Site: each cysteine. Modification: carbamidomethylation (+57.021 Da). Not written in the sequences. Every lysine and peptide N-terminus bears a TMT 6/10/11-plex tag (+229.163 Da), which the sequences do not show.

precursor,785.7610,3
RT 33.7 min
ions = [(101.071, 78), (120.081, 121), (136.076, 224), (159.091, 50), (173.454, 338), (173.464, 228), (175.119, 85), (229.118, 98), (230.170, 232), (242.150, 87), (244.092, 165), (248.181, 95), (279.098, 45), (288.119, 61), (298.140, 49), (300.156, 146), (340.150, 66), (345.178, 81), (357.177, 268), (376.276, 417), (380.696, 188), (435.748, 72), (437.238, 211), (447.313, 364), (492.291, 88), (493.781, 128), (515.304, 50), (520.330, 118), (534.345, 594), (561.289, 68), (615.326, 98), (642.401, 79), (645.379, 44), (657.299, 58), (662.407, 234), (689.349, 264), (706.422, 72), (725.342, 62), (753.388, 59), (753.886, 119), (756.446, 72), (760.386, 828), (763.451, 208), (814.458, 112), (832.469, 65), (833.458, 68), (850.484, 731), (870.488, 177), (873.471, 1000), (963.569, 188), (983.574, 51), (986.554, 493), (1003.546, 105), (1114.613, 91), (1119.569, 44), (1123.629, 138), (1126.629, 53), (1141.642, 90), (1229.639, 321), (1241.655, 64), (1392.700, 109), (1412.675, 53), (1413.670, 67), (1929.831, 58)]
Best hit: MEAQALLQDYISTQSAK
Match probability: 99%
Modified residues: only the fixed ones
Explained intensity: 66%
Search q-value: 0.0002
From protein: Alanyl-tRNA editing protein Aarsd1 (AARSD1, Q9BTE6)
Residues the ladder does not order: M1-A3
Identified fragments: 101.071 [Q immonium], 136.076 [Y immonium], 230.170 [whole tag], 242.150 [internal LQ], 244.092 [internal QD], 279.098 [internal DY], 357.177 [internal LQD], 376.276 [y1], 447.313 [y2], 534.345 [y3], 561.289 [b3], 645.379 [y4-NH3], 662.407 [y4], 689.349 [b4], 760.386 [b5], 763.451 [y5], 832.469 [y6-H2O], 833.458 [y6-NH3], 850.484 [y6], 873.471 [b6], 963.569 [y7], 986.554 [b7], 1114.613 [b8], 1126.629 [y8], 1229.639 [b9], 1241.655 [y9], 1392.700 [b10]

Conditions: Sample: Homo sapiens. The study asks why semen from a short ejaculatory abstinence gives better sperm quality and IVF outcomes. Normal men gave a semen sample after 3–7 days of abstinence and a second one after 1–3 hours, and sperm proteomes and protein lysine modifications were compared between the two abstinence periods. Experimental condition: material: sperm from semen; clinical group: normal. Proteins were subjected to digestion with trypsin. These are HCD spectra acquired on Orbitrap Fusion.